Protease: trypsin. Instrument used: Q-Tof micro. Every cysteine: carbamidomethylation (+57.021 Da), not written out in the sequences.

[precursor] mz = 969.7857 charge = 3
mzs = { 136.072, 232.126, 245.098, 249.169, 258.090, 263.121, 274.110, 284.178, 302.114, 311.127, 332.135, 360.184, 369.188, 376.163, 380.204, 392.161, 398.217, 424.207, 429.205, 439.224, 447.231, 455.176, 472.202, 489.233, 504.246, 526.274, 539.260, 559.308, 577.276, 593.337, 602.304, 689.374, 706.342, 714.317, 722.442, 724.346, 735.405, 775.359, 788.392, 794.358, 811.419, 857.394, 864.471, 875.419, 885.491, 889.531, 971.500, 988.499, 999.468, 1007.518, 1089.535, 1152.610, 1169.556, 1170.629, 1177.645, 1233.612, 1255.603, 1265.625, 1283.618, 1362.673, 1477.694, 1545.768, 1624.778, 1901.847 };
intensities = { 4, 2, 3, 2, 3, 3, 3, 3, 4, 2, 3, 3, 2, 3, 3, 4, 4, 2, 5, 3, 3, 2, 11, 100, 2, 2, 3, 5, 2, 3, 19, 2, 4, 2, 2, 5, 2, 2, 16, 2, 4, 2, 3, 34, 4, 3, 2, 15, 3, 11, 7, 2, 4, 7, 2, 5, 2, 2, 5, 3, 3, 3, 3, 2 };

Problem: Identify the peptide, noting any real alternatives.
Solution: EGVKYFSPVYLFDEGSTISWIPCGR (prob. 99%)

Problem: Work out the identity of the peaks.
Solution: y4 (489.233), y7 (875.419), y5 (602.304), y6 (788.392), y8 (988.499), y4-NH3 (472.202), b9 (1007.518), y9 (1089.535), b10 (1170.629), b11 (1283.618), b5-H2O (559.308), b6 (724.346), y11 (1233.612), y7-H2O^2 (429.205), b6-H2O (706.342), y3 (392.161), b7 (811.419), y12 (1362.673), internal-SPVY (447.231), internal-PC (258.090), y13 (1477.694), y14 (1624.778), b13 (1545.768), b17-H2O (1901.847), internal-KYFS (526.274), b7-NH3 (794.358), b11-H2O (1265.625), b5 (577.276), y8-NH3 (971.500), b10-H2O (1152.610), b9^2 (504.246), y7-H2O (857.394)

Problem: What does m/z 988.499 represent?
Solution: For m/z 988.499, the assignment is y8: the last 8 residues (ISWIPCGR), charge 1+.

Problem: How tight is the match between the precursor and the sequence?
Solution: The deviation from the calculated m/z of 969.8056 is -20.5 ppm.

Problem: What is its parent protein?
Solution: Phosphoribulokinase (VNO77_40328, A0AAN9PRW1, Canavalia gladiata), residues 281 to 305.